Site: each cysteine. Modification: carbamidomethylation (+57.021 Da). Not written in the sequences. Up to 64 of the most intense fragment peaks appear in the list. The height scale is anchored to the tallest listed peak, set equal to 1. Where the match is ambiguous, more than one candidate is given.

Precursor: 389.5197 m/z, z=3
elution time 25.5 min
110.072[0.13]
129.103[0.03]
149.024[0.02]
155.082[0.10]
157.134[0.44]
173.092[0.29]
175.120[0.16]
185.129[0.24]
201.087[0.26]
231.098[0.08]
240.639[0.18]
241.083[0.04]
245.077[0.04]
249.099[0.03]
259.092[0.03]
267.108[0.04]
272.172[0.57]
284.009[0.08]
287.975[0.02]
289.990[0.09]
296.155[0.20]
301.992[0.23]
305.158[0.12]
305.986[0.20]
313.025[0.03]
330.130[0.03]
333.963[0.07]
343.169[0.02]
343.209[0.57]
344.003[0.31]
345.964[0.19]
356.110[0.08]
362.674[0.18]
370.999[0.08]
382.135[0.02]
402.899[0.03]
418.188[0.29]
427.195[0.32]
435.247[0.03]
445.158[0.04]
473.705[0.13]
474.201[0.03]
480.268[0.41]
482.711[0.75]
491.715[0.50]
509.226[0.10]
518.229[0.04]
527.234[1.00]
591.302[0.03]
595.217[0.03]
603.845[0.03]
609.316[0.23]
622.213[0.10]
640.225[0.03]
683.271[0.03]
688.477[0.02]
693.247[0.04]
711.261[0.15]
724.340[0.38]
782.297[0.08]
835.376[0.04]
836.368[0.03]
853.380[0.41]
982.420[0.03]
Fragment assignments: 110.07 = immonium H, 157.13 = a2, 173.09 = internal-AE-CO, 175.12 = y1, 185.13 = b2, 201.09 = internal-AE, 231.10 = internal-EE-CO, 240.64 = y4 2+, 241.08 = internal-EE-H2O, 245.08 = internal-ED, 249.10 = internal-EH-H2O, 259.09 = internal-EE, 267.11 = internal-EH, 272.17 = y2, 305.16 = y5 2+, 330.13 = internal-AEE, 343.21 = y3, 362.67 = y6 2+, 382.14 = internal-DEH, 418.19 = y7-H2O 2+, 427.20 = y7 2+, 445.16 = internal-AEED, 480.27 = y4, 482.71 = y8-H2O 2+, 491.72 = y8 2+, 518.23 = y9-H2O 2+, 527.23 = y9 2+, 591.30 = y5-H2O, 609.32 = y5, 724.34 = y6, 835.38 = y7-H2O, 853.38 = y7, 982.42 = y8
Proposed peptide: LAEEDEHAPR - 0.99
Bonds covered: 9 of 9
Protein: DNA-binding protein RFX5 (RFX5, P48382)
Protein's organism: Homo sapiens

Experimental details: Origin (species): Homo sapiens. Peptide fragmentation: HCD.